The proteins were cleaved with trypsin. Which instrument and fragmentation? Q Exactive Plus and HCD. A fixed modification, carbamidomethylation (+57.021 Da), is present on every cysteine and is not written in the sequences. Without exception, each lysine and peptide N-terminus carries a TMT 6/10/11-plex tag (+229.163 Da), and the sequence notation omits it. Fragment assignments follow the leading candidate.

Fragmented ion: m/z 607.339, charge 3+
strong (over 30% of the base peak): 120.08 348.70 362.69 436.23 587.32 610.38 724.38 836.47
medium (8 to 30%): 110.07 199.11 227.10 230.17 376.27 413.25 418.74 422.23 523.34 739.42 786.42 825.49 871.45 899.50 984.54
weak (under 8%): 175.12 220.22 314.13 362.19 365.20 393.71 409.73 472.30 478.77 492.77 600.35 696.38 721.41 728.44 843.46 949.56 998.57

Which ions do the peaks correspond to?
b(4)++ = 362.69, y(5) = 836.47, immonium F = 120.08, b(4) = 724.38, b(5)++ = 436.23, y(3) = 610.38, b(3) = 587.32, immonium H = 110.07, y(5)++ = 418.74, internal PE = 227.10, y(1) = 376.27, internal PE-CO = 199.11, b(5) = 871.45, y(4) = 739.42, y(2) = 523.34, tag ion = 230.17, b(6) = 984.54, y(5)-H2O++ = 409.73, b(6)++ = 492.77, y(6) = 949.56, a(5) = 843.46, internal PES = 314.13, b(2) = 472.30, a(4) = 696.38, y(4)-H2O = 721.41

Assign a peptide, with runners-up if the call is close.
LEDHFLPESFK (high)

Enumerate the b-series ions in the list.
b2, b3, b4, b5 and b6.

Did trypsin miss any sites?
Missed sites: 0.

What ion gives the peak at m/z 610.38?
m/z 610.38 = y(3); the last 3 residues (SFK), charge 1+.